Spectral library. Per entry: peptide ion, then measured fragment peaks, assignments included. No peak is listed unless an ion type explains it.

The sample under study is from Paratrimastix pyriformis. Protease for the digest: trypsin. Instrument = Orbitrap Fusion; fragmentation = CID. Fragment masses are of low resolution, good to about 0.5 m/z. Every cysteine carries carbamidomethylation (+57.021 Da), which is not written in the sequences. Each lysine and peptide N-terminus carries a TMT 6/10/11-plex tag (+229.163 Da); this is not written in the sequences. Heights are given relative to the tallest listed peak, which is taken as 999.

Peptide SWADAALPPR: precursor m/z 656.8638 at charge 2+
255.17 24 y2-NH3
272.14 11 y2
317.23 66 b1
352.25 172 y3-NH3
369.25 154 y3
475.35 22 a2
482.35 39 y4
485.29 13 b2-H2O
503.26 65 b2
546.27 13 a3
553.35 28 y5
574.28 56 b3
624.31 999 y6
647.83 159 precursor-H2O++
689.29 949 b4
690.36 62 b4 iso1
739.33 55 y7
760.33 67 b5
810.45 94 y8
831.39 249 b6
832.56 13 b6 iso1
916.40 27 a7
944.56 446 b7
996.54 110 y9
997.51 16 y9 iso1
1041.55 14 b8
Conf.: confident

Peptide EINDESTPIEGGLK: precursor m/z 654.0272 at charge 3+
376.35 919 y1
377.33 134 y1 iso1
462.99 144 y7-H2O++
471.80 490 y7++
472.40 217 b2 or y2-NH3
489.47 181 y2
500.99 243 b7-H2O++
509.88 59 b7++
522.41 87 y8++
546.65 332 y3
549.32 87 b8-H2O++
558.25 82 b8++ or a3
603.40 426 y4
604.36 131 y4 iso1
615.10 158 b9++
699.08 60 b11-H2O++
707.76 108 b11++
732.45 174 y5
733.47 82 y5 iso1
736.70 582 b12++
793.33 999 b13++
830.35 71 b5
942.64 116 y7
943.63 85 y7 iso1
1000.48 65 b7-H2O
1001.39 49 b7-H2O iso1
1018.45 442 b7
1019.58 361 b7 iso1
Conf.: confident

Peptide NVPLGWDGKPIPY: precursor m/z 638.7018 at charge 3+
279.18 243 y2
489.30 80 y4
490.29 24 y4 iso1
710.43 12 b5
713.72 412 b9++
818.79 999 b11++
Conf.: confident

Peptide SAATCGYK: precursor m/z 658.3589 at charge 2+
289.25 81 a1
317.25 260 b1
360.38 143 a2
376.33 320 y1
388.28 352 b2
431.38 93 a3
459.33 328 b3
532.30 45 a4
539.35 144 y2
540.44 30 y2 iso1
560.25 271 b4
596.33 361 y3
649.38 999 precursor-H2O++
720.32 176 b5
756.38 375 y4
757.55 30 y4 iso1
777.32 144 b6
857.50 529 y5
858.64 44 y5 iso1
912.42 109 a7
928.56 437 y6
940.45 241 b7
Conf.: confident